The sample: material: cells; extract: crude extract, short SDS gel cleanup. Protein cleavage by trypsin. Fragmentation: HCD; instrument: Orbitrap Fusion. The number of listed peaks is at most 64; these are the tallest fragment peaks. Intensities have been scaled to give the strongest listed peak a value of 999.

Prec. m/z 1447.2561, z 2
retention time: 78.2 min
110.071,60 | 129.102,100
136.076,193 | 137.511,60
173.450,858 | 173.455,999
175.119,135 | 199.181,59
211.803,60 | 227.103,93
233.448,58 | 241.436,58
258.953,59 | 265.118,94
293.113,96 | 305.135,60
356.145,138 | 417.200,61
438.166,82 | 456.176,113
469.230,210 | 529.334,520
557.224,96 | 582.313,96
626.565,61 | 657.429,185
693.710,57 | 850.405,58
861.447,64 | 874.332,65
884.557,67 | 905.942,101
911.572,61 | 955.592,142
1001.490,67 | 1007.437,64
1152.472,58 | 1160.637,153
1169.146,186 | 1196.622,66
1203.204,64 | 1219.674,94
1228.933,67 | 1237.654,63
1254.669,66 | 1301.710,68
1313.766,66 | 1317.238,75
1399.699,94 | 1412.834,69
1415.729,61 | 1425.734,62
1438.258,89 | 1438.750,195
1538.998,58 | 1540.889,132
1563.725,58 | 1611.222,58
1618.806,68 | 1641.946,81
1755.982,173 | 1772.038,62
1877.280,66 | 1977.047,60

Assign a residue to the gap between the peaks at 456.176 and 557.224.
For a gap of 101.048, the match is threonine (T), with residue mass 101.048.

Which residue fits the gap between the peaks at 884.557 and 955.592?
That is a gap of 71.035, so it matches alanine (A) (residue mass 71.037).

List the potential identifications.
EYYTPEELINTQVC[Carbamidomethyl]VVANLKPATIK [99%]

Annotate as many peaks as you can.
529.334 = y5, 657.429 = y6, 884.557 = y8, 955.592 = y9, 1313.766 = y12, 1412.834 = y13, 1540.889 = y14, 1641.946 = y15, 1755.982 = y16, 1169.146 = y21++, 1219.674 = y22++, 293.113 = b2, 456.176 = b3, 557.224 = b4, 129.102 = y1-H2O, 1160.637 = y21-NH3++, 438.166 = b3-H2O, 1007.437 = b8-H2O, 1563.725 = b13-NH3, 265.118 = a2, 1438.258 = parent-H2O++, 1438.750 = parent-NH3++, 356.145 = internal-PEE, 469.230 = internal-PEEL, 582.313 = internal-PEELI, 136.076 = immonium Y

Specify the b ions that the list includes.
b2, b3 and b4.

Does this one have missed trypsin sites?
No missed cleavages.

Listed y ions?
y5, y6, y8, y9, y12, y13, y14, y15, y16, y21 and y22.